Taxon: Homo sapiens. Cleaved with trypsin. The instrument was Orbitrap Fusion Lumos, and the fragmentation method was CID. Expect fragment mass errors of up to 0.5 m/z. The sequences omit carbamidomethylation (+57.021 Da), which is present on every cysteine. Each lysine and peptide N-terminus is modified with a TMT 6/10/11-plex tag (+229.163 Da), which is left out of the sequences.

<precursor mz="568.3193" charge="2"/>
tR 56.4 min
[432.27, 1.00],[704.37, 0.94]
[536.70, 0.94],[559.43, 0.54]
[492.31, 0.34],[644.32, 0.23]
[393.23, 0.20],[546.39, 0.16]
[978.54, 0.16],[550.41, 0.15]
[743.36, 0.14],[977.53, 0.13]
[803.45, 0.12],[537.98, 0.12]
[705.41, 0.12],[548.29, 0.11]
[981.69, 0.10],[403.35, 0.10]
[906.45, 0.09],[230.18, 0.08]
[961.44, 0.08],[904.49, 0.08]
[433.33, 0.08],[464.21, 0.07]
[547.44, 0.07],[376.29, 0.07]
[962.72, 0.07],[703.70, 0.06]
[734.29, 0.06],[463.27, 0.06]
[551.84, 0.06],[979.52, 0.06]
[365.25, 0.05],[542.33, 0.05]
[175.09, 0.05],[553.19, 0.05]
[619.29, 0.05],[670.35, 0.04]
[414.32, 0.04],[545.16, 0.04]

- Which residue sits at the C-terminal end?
  R = arginine.

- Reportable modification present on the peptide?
  None to report.

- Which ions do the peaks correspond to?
  175.09: y1
365.25: a1
393.23: b1
414.32: y4-H2O
432.27: y4
433.33: y4 isotope
464.21: a2
492.31: b2
559.43: parent-H2O++
644.32: y6
704.37: b4
705.41: b4 isotope
743.36: y7
803.45: b5
904.49: b6
961.44: b7

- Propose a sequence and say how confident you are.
  YVPDVTGR
Confidence: confident

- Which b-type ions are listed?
  b1, b2, b4, b5, b6 and b7.

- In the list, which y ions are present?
  y1, y4, y6 and y7.

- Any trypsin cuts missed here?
  No, none.

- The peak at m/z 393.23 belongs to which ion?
  m/z 393.23 is labelled b1, which refers to the first residue (Y), charge 1+.